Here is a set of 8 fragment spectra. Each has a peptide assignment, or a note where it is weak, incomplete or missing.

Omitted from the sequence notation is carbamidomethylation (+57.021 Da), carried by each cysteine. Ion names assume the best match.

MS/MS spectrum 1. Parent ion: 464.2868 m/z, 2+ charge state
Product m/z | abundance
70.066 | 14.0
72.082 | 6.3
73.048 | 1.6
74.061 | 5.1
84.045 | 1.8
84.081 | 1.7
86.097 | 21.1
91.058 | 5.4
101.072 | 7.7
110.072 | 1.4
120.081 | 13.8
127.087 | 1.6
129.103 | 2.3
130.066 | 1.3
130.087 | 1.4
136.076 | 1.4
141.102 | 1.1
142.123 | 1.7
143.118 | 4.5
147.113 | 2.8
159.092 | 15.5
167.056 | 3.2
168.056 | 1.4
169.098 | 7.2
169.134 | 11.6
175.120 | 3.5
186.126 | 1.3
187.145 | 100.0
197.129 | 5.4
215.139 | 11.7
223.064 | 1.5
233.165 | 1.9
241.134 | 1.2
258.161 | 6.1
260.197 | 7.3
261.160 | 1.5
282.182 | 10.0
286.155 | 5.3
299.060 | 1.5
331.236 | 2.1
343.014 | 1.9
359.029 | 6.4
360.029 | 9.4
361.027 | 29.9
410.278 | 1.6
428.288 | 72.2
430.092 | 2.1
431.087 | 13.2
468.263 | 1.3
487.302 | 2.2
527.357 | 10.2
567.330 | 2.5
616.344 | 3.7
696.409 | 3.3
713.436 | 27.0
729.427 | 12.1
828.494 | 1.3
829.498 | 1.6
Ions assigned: y1 = 147.113, y2 = 260.197, y3 = 331.236, y4 = 428.288, y5 = 527.357, y6 = 713.436, b2 = 215.139, y1-H2O = 129.103, y1-NH3 = 130.087, y4-H2O = 410.278, y6-NH3 = 696.409, b2-H2O = 197.129, a1 = 74.061, a2 = 187.145, internal-PA-CO = 141.102, internal-PA = 169.098, internal-WV-CO = 258.161, internal-PAL = 282.182, internal-WV = 286.155, imm. P = 70.066, imm. V = 72.082, imm. K-NH3 = 84.081, imm. L/I = 86.097, imm. W = 159.092
Interpretation: TLWVPALK 0.95
Modified residues: none
Species: Enterobacter cloacae
Precursor neutral mass: 926.559 Da

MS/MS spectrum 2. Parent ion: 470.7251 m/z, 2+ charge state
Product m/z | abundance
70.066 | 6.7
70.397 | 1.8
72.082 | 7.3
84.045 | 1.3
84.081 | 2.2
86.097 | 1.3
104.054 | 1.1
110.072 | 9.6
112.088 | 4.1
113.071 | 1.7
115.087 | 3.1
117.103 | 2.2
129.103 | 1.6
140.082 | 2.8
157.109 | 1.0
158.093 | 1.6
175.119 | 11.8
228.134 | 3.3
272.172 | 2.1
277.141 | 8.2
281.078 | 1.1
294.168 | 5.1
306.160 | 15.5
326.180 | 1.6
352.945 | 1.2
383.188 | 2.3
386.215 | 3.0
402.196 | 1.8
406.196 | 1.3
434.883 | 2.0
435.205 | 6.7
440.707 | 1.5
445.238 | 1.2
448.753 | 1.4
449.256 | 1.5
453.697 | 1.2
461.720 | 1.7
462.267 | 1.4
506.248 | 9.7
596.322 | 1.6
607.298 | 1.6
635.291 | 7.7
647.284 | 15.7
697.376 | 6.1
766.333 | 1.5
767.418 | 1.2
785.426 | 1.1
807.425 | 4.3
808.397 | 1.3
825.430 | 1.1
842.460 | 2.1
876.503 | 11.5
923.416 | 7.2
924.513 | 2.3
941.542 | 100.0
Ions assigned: y1 = 175.119, y2 = 306.160, y3 = 435.205, y5 = 647.284, y6²⁺ = 402.196, b2 = 294.168, b4 = 506.248, b5 = 635.291, b6 = 766.333, y1-H2O = 157.109, y1-NH3 = 158.093, b2-NH3 = 277.141, a5 = 607.298, p-H2O²⁺ = 461.720, imm. P = 70.066, imm. E-H2O = 84.045, imm. M = 104.054, imm. H = 110.072, imm. R-NH3 = 112.088
Interpretation: HRPDEMR 0.90
Modified residues: none
Precursor neutral mass: 939.436 Da

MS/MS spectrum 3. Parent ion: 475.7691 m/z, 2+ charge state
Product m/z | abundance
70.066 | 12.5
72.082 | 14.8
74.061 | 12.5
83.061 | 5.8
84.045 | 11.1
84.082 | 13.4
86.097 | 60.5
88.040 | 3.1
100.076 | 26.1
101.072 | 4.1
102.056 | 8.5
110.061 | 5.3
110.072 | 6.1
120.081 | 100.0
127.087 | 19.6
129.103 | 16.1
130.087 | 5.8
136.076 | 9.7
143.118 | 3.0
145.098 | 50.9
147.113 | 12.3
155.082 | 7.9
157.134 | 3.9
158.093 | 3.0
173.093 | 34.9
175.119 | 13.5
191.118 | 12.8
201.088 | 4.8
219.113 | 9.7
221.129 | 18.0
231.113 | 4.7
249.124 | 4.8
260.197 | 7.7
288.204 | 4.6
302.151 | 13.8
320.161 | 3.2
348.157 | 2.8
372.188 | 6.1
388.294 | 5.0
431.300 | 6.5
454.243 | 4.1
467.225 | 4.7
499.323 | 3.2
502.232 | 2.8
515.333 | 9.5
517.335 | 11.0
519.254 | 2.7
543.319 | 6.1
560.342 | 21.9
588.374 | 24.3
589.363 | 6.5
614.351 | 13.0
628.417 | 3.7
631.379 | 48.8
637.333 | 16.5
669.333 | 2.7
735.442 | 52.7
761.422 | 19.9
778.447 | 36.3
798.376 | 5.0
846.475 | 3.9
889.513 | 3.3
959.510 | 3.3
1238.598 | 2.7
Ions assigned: y1 = 147.113, y2 = 260.197, y3 = 388.294, y5 = 631.379, y6 = 778.447, b2 = 173.093, b3 = 320.161, y1-H2O = 129.103, y1-NH3 = 130.087, y5-NH3 = 614.351, y6-NH3 = 761.422, b2-H2O = 155.082, b3-H2O = 302.151, a2 = 145.098, internal-TF-CO = 221.129, internal-TF-H2O = 231.113, internal-TF = 249.124, internal-ENK = 372.188, internal-FENK = 519.254, imm. T = 74.061, imm. E-H2O = 84.045, imm. K-NH3 = 84.082, imm. L/I = 86.097, imm. E = 102.056, imm. F = 120.081
Interpretation: ATFENKLK 0.60 / ATFNEKLK 0.30
The order of two neighbouring residues is in doubt.
Precursor neutral mass: 949.524 Da

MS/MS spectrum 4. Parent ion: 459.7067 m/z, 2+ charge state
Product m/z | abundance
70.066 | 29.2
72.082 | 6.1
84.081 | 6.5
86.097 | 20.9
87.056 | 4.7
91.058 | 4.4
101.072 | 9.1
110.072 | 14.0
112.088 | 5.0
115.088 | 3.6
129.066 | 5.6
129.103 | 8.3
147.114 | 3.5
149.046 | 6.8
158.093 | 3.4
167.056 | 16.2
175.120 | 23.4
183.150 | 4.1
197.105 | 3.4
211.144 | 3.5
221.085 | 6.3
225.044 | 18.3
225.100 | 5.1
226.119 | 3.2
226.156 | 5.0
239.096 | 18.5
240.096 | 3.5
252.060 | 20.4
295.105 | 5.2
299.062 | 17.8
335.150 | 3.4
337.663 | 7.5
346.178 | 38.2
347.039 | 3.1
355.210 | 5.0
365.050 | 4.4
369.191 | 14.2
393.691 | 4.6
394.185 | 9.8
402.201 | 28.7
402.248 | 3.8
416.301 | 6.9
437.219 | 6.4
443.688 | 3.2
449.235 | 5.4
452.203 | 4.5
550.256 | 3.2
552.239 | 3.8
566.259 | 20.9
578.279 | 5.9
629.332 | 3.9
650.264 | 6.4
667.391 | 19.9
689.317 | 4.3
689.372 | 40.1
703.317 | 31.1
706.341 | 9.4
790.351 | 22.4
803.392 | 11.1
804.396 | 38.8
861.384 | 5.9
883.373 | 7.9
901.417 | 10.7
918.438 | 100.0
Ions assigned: y1 = 175.120, y3 = 437.219, y4 = 566.259, y5 = 703.317, y6 = 790.351, y7 = 861.384, b2 = 129.066, y1-NH3 = 158.093, b4-H2O = 335.150, a2 = 101.072, imm. H = 110.072, imm. R-NH3 = 112.088
Interpretation: GASHEFDR 0.95
Modified residues: none
Species: Enterobacter cloacae
Precursor neutral mass: 917.399 Da

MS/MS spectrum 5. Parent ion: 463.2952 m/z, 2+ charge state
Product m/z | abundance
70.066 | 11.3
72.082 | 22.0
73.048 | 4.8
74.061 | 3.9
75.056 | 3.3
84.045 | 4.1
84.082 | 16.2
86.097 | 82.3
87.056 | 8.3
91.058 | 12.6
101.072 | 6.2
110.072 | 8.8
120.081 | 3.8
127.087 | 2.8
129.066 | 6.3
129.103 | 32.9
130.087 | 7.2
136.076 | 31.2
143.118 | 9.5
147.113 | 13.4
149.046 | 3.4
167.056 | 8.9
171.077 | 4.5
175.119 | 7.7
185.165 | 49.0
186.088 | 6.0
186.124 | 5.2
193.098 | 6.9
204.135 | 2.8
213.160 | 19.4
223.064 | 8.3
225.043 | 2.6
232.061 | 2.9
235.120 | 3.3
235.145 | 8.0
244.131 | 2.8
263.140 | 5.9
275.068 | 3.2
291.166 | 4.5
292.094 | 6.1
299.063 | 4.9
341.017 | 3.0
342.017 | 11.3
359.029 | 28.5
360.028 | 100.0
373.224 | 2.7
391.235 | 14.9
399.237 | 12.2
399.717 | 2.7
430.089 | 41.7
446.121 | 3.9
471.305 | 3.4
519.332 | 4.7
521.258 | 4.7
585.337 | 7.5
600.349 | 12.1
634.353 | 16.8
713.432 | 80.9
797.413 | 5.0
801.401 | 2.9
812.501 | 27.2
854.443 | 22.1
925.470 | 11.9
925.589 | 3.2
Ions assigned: y1 = 147.113, y4 = 471.305, y5 = 600.349, y6 = 713.432, y7 = 812.501, b2 = 213.160, y1-H2O = 129.103, y1-NH3 = 130.087, a2 = 185.165, p = 925.589, internal-IER = 399.237, imm. P = 70.066, imm. V = 72.082, imm. E-H2O = 84.045, imm. K-NH3 = 84.082, imm. L/I = 86.097
Interpretation: IVIERPAK 0.90
Modified residues: none
Species: Enterobacter cloacae
Precursor neutral mass: 924.576 Da

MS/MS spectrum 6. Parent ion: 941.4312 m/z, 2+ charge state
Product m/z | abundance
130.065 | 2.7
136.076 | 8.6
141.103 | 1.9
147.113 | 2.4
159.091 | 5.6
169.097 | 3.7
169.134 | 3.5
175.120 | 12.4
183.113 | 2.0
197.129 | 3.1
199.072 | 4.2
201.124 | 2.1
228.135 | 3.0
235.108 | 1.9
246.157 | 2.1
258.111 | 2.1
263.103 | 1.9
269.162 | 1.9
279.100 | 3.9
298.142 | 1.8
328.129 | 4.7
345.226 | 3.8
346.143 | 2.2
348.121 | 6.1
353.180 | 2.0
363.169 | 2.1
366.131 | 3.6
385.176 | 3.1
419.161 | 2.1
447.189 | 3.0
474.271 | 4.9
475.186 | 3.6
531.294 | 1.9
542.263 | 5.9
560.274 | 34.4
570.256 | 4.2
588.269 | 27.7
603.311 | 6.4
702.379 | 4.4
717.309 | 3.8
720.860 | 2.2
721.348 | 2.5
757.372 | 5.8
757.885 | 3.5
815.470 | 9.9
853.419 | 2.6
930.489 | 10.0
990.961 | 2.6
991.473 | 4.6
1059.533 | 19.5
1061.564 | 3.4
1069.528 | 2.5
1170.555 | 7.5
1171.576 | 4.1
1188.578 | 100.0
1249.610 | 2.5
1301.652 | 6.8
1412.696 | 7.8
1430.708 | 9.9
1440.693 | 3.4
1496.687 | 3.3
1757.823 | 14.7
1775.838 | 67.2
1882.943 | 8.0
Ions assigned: none made
Interpretation: no confident match
Precursor neutral mass: 1880.848 Da

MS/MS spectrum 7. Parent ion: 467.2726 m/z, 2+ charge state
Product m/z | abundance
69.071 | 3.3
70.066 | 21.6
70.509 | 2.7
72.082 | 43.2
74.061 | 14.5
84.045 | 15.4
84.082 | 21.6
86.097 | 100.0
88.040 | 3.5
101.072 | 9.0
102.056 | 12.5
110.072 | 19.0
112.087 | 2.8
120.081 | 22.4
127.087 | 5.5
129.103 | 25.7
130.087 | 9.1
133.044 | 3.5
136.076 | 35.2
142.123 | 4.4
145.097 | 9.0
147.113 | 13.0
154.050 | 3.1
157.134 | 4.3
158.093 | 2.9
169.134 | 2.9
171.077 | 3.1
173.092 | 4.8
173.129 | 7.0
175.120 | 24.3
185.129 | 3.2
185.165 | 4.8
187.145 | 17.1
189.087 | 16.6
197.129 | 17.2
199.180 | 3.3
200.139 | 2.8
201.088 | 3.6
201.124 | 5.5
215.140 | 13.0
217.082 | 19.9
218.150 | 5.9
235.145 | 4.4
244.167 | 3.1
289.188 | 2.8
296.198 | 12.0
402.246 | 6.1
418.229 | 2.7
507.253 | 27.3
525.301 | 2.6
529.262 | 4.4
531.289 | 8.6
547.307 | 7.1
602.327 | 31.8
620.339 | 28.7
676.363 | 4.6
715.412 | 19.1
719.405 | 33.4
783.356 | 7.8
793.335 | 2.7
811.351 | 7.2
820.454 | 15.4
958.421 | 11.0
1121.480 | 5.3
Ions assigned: y1 = 175.120, y5 = 507.253, y6 = 620.339, y7 = 719.405, y8 = 820.454, b2 = 215.140, y1-NH3 = 158.093, y6-H2O = 602.327, b2-H2O = 197.129, b3-H2O = 296.198, a2 = 187.145, internal-TS-H2O = 171.077, internal-TV-CO = 173.129, internal-TS = 189.087, internal-TV = 201.124, imm. V = 72.082, imm. T = 74.061, imm. L/I = 86.097, imm. R-NH3 = 112.087
Interpretation: ITVLTSGSR 0.90
Modified residues: none
Species: Enterobacter cloacae
Precursor neutral mass: 932.531 Da

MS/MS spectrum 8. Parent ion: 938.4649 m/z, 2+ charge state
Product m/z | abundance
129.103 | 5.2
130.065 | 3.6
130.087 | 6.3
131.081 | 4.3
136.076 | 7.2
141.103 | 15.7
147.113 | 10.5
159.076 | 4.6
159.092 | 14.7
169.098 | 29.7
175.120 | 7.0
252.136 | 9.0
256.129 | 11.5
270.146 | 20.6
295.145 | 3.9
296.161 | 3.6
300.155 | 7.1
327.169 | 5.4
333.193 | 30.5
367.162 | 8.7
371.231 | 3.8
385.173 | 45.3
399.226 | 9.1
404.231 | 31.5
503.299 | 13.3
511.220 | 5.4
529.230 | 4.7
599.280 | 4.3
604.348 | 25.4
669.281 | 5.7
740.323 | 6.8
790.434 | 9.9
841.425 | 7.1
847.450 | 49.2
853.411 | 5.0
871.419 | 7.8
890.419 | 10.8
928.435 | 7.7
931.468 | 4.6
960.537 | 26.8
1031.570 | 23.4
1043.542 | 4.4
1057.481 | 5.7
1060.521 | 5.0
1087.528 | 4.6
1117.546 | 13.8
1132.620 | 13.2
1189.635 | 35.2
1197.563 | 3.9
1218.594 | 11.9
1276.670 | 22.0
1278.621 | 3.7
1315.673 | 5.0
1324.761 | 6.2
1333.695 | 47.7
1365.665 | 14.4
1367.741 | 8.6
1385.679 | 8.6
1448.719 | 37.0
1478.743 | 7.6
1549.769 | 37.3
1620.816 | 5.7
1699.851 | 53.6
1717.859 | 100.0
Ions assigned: none made
Interpretation: not identified
Precursor neutral mass: 1874.915 Da

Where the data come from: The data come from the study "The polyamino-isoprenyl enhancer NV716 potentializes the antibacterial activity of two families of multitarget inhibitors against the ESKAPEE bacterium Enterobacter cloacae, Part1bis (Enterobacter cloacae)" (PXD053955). Derived from Enterobacter cloacae. The study tests whether the membrane-permeabilizing enhancer NV716 lets oxadiazolone (OX) and cyclipostin/cyclophostin (CyC) inhibitors act on Enterobacter cloacae. It identifies their protein targets by click-chemistry activity-based protein profiling. Cultures were treated with alkyne probes iBPyneOX or CyC32yne plus NV716, or DMSO plus NV716 as the control. Biotin-clicked proteins were enriched on streptavidin and compared by label-free quantification. Peptides were generated by digestion with trypsin. MS/MS acquired on Q Exactive Plus. The peak lists were processed by MaxQuant, which moves fragments of known charge to their 1+ m/z.